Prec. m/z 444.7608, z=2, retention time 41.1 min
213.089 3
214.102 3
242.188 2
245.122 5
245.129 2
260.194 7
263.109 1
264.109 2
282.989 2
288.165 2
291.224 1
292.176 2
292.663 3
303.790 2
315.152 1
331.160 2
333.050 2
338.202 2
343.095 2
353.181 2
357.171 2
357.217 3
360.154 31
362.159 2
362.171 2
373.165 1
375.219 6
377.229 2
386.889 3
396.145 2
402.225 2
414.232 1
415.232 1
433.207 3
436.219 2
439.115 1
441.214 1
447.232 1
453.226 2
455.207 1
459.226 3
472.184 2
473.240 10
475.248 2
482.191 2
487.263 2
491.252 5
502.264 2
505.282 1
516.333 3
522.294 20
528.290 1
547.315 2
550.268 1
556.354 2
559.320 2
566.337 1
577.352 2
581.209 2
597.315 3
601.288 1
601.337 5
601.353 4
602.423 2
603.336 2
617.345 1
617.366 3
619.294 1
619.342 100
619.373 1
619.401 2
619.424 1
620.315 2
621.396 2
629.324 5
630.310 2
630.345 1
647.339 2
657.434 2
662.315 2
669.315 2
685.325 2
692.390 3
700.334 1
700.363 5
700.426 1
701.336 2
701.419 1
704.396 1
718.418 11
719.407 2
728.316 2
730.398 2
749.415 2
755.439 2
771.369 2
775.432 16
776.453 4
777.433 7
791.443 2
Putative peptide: LGVPFDLK
Reliability: 99%
PTMs: none
Chemical formula: C43H69N9O11
Calculated monoisotopic mass: 887.5117 Da
Error: -5.2 ppm
Matched intensity: 55%
Bond coverage: 6 of 7
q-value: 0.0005
Protein: Glutathione S-transferase (CCNA_01602, A0A0H3C8D0)
Protein positions: 23-30
Precursor neutral mass: 887.507 Da
Order not fixed by the main ion series: L7-K8
Peaks accounted for: 242.19: a3 | 245.13: int(PF) | 260.19: y2 | 357.22: y3-H2O | 360.15: int(PFD) | 375.22: y3 | 473.24: int(PFDL) | 522.29: y4 | 601.34: y5-H2O | 619.34: y5 | 629.32: b6 | 718.42: y6 | 775.43: y7

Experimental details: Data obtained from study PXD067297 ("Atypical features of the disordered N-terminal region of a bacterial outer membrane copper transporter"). Organism: Caulobacter vibrioides NA1000. Digested with trypsin. The mass spectrometer used for acquisition was timsTOF Pro.